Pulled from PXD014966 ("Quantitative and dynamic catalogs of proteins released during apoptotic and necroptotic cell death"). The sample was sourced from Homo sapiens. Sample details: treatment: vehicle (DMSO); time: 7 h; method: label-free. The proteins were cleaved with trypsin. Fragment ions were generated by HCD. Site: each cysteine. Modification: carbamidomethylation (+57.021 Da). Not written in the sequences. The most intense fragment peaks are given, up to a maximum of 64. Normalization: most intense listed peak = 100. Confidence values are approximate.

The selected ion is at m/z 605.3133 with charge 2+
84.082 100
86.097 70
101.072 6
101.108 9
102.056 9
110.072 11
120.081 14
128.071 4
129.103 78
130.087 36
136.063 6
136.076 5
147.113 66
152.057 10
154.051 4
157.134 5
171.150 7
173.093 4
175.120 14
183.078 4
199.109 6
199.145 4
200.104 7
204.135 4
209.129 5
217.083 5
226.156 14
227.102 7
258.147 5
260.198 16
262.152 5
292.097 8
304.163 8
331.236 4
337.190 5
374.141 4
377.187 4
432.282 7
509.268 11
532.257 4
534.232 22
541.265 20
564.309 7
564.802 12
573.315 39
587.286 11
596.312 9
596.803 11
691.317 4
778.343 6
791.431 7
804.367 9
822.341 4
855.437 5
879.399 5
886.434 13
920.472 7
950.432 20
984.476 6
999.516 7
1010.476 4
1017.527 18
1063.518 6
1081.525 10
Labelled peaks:
147.113 y1 +K
260.198 y2 +I
331.236 y3 +A
432.282 y4 +T
855.437 y7 +M(ox)FE
984.476 y8 +E
1081.525 y9 +P
541.265 y9++
226.156 b2 +KP
778.343 b6
879.399 b7 +T
950.432 b8 +A
1063.518 b9 +I
532.257 b9++
129.103 y1-H2O
130.087 y1-NH3
791.431 y7-CH4SO
920.472 y8-CH4SO
1017.527 y9-CH4SO
509.268 y9-CH4SO++
209.129 b2-NH3
337.190 b3-H2O
886.434 b8-CH4SO
999.516 b9-CH4SO
101.108 a1
573.315 p-CH4SO++
596.312 p-H2O++
596.803 p-NH3++
173.093 internal-TA
199.109 internal-PE-CO
227.102 internal-PE
374.141 internal-PEM(ox)
84.082 imm. K-NH3
86.097 imm. L/I
102.056 imm. E
120.081 imm. F
Ranked matches:
1. KPEM(ox)FETAIK | confident, 99%
Modified residues: oxidation on M4
Chemical formula: C54H88N12O17S
Theoretical neutral mass: 1208.6111 Da
Precursor mass error: +0.8 ppm
Cleavages seen: 7 of 9
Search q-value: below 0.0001
From protein: General transcription factor II-I (GTF2I, P78347)
Residues: 807-816
Protein's organism: Homo sapiens
Observed mass: 1208.612 Da